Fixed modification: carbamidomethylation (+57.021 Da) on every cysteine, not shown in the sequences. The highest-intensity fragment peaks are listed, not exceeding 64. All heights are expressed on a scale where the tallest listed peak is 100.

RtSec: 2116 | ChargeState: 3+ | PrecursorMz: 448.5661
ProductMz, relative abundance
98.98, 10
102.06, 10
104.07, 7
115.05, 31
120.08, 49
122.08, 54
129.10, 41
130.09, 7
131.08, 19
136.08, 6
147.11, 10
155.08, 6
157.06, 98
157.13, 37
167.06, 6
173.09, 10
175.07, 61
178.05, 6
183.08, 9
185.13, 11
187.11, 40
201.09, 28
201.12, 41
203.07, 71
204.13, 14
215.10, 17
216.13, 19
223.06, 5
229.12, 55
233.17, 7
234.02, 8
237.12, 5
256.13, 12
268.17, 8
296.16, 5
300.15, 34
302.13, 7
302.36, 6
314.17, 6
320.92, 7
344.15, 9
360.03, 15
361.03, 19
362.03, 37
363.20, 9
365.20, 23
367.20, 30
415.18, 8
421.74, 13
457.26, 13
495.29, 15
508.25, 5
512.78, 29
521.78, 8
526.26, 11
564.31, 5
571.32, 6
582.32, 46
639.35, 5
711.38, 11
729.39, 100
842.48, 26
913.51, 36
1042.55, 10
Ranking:
- SDVEAIFSKYGK	0.99
Mods: none; Calculated monoisotopic mass: 1342.6769 Da; Precursor error: -0.3 ppm; Matched intensity: 73%; Bonds covered: 10 of 11; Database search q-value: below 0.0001; Observed mass: 1342.676 Da; Residues whose order the peaks leave open: S1-D2
Peak identities:
102.06  imm E
120.08  imm F
129.10  y1-H2O
130.09  y1-NH3
136.08  imm Y
147.11  y1
157.13  internal-AI-CO
173.09  internal-EA-CO
175.07  a2
183.08  internal-EA-H2O
185.13  internal-AI
187.11  y2-NH3
201.09  internal-EA
201.12  internal-VE-CO
203.07  b2
204.13  y2
215.10  internal-DV
216.13  internal-SK
229.12  internal-VE
296.16  internal-EAI-H2O
300.15  internal-VEA
302.13  b3
314.17  internal-EAI
344.15  internal-DVE
363.20  internal-FSK
365.20  y6^2
367.20  y3
415.18  internal-DVEA
421.74  y7^2
457.26  y8^2
495.29  y4
512.78  y9-H2O^2
521.78  y9^2
526.26  internal-FSKY
564.31  y5-H2O
571.32  y10^2
582.32  y5
711.38  y6-H2O
729.39  y6
842.48  y7
913.51  y8
1042.55  y9

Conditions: The biological material was derived from Homo sapiens. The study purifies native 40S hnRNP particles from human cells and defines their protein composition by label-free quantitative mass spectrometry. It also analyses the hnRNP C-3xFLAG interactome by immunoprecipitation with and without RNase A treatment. enzyme=trypsin.